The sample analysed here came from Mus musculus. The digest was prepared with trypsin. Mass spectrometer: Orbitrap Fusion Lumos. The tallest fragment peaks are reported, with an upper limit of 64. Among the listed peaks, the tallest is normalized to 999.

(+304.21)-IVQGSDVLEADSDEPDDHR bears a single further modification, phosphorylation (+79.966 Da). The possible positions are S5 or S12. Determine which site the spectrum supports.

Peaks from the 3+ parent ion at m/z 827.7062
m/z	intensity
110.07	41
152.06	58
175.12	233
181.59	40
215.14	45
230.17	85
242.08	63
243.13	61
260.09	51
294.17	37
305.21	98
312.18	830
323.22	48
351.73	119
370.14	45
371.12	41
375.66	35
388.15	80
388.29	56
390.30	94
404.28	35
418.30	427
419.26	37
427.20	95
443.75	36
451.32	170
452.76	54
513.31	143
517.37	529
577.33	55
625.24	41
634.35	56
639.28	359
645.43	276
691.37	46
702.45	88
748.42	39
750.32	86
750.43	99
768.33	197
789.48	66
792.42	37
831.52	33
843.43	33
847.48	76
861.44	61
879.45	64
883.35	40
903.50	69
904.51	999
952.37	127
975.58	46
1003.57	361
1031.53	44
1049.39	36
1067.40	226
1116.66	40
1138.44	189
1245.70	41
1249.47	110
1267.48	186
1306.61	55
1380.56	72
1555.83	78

The site that agrees with b5 at 789.48, b6 at 904.51 and b7 at 1003.57 is S12 and not S5. With the modification at S12, the peptide reads (+304.21)-IVQGSDVLEADS(+79.97)DEPDDHR.

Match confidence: confident
Peak assignments: 110.07 is H immonium, 175.12 is y1, 215.14 is internal LE-CO, 242.08 is internal GSD-H2O, 243.13 is internal LE, 260.09 is internal GSD, 294.17 is y2-H2O, 305.21 is tag ion, 312.18 is y2, 375.66 is y6-H2O 2+, 388.15 is internal QGSD, 390.30 is a1, 418.30 is b1, 427.20 is y3, 517.37 is b2, 639.28 is y5, 645.43 is b3, 702.45 is b4, 750.32 is y6-H2O, 768.33 is y6, 789.48 is b5, 883.35 is y7, 904.51 is b6, 952.37 is y8-H3PO4, 975.58 is a7, 1003.57 is b7, 1067.40 is y9-H3PO4, 1116.66 is b8, 1138.44 is y10-H3PO4, 1245.70 is b9, 1267.48 is y11-H3PO4, 1380.56 is y12-H3PO4